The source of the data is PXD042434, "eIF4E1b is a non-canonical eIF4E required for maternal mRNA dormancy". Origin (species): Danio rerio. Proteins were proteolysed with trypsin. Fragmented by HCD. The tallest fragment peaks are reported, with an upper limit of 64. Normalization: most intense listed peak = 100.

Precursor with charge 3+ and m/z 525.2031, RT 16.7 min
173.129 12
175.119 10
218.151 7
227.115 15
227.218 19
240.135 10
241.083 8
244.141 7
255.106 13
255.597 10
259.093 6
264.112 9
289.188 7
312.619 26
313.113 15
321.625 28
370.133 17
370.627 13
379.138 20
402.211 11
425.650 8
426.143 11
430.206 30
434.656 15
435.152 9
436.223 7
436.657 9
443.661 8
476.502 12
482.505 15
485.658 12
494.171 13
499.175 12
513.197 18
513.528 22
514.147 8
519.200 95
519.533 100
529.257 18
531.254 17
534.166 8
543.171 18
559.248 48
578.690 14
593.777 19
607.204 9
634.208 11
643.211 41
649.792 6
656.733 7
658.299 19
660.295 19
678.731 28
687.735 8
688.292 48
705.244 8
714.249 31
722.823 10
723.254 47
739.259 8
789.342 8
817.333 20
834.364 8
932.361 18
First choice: SRGEEEEDDAEAAK with a calcium ion in place of two protons (+37.947 Da); the site is not settled - 90%
Protein: Eukaryotic translation initiation factor 4 gamma 1a isoform X1 (eif4g1a, A0A8M3B020)
Residues: 766-779
Labelled peaks:
173.129 12 none
175.119 10 none
218.151 7 y2
227.115 15 b2-NH3
227.218 19 none
240.135 10 none
241.083 8 internal EE-H2O
244.141 7 b2
255.106 13 none
255.597 10 none
259.093 6 internal EE
264.112 9 none
289.188 7 y3
312.619 26 y6-H2O++
313.113 15 y6-NH3++
321.625 28 y6++
370.133 17 y7-H2O++
370.627 13 y7-NH3++
379.138 20 y7++
402.211 11 a4
425.650 8 none
426.143 11 none
430.206 30 b4
434.656 15 y8-H2O++
435.152 9 none
436.223 7 none
436.657 9 none
443.661 8 y8++
476.502 12 none
482.505 15 none
485.658 12 none
494.171 13 none
499.175 12 y9-H2O++
513.197 18 none
513.528 22 none
514.147 8 none
519.200 95 precursor-H2O+++
519.533 100 precursor-NH3+++
529.257 18 none
531.254 17 a5
534.166 8 b9-H2O++
543.171 18 b9++
559.248 48 b5
578.690 14 b10++
593.777 19 none
607.204 9 none
634.208 11 b11-H2O++
643.211 41 b11++
649.792 6 none
656.733 7 y12-H2O++
658.299 19 none
660.295 19 a6
678.731 28 b12++
687.735 8 none
688.292 48 b6
705.244 8 b13-H2O++
714.249 31 b13++
722.823 10 none
723.254 47 none
739.259 8 y7-H2O
789.342 8 a7
817.333 20 b7
834.364 8 none
932.361 18 b8